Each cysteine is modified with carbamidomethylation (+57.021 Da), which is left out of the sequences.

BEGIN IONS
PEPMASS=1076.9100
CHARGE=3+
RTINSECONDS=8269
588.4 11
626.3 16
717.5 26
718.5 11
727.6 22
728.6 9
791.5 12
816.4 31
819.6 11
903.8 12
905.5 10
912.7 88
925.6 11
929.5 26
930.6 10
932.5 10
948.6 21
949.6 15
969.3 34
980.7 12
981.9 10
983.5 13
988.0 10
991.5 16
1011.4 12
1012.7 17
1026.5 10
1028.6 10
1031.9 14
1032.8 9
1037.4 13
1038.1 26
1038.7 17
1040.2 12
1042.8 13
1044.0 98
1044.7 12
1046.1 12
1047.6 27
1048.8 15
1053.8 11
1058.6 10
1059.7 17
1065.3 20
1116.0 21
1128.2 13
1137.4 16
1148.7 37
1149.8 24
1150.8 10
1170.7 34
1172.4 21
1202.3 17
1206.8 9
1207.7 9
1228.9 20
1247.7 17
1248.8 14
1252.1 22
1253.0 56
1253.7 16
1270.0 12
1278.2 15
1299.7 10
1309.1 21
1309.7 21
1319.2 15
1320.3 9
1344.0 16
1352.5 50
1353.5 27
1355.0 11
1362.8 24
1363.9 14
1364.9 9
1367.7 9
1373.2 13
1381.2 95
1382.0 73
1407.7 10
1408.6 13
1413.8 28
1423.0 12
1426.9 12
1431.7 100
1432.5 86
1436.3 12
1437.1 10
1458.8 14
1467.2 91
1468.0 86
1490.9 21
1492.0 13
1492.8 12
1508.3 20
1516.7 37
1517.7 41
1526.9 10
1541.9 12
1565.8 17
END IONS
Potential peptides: {"VPVATGSLTELTVVLEKQ(+0.98)DVTVEQVNEAMK": 0.75, "something unlisted": 0.25}
Peak annotations: 1431.7 (y26 2+), 1044.0 (y29 3+), 1381.2 (y25 2+), 1467.2 (y27 2+), 1253.0 (y22 2+), 1516.7 (y28 2+), 1148.7 (y10), 1047.6 (y9), 1362.8 (y12), 1149.8 (y10 iso1), 948.6 (y8), 1202.3 (y21 2+), 1247.7 (y11), 991.5 (b19 2+), 949.6 (y8 iso1), 1248.8 (y11 iso1), 1363.9 (y12 iso1), 1270.0 (b24 2+), 1541.9 (b29 2+), 819.6 (y7)

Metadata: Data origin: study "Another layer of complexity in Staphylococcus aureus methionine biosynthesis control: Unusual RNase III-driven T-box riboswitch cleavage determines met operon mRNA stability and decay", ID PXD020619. Taxonomy: Staphylococcus aureus subsp. aureus str. Newman. Sample conditions: strain: Newman; material: cells; medium: chemically defined medium without methionine; treatment: methionine addition after methionine deprivation; dose: 10 mM methionine; time: 240 min after methionine addition; method: Orbitrap Elite, label-free. The enzyme used for digestion was trypsin. Fragmentation method: CID. The fragment scans are low resolution (about ±0.5 m/z).